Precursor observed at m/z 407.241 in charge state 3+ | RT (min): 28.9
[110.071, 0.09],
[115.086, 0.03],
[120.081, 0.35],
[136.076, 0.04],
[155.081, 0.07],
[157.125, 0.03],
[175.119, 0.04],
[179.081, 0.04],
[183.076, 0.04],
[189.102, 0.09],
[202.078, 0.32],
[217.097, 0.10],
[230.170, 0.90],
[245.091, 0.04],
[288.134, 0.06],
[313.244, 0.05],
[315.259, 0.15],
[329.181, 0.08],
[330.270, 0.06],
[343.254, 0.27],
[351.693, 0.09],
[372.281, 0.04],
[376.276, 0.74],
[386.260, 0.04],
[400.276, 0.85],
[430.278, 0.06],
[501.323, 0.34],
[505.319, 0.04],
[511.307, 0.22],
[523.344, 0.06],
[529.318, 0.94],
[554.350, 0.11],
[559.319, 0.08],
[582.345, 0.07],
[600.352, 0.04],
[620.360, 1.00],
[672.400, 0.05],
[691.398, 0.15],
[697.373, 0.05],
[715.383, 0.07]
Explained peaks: y1 at 376.276 | y2 at 523.344 | y3 at 620.360 | y4 at 691.398 | b1 at 343.254 | b2 at 400.276 | b3 at 529.318 | b4 at 600.352 | b5 at 697.373 | b3-H2O at 511.307 | b4-H2O at 582.345 | a1 at 315.259 | a2 at 372.281 | a3 at 501.323 | D(-h2o)F-CO internal at 217.097 | D(-h2o)F internal at 245.091 | imm. F at 120.081 | cleaved tag at 230.170
Best match: (tmt)-LGEAD(-h2o)FK(tmt) (confidence 0.90)
Calculated monoisotopic mass: 1218.7014 Da
Measured neutral mass: 1218.701 Da

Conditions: organism=Chryseobacterium sp. P567. The proteins were cleaved with trypsin. Fragmentation: HCD; instrument: Orbitrap Exploris 480.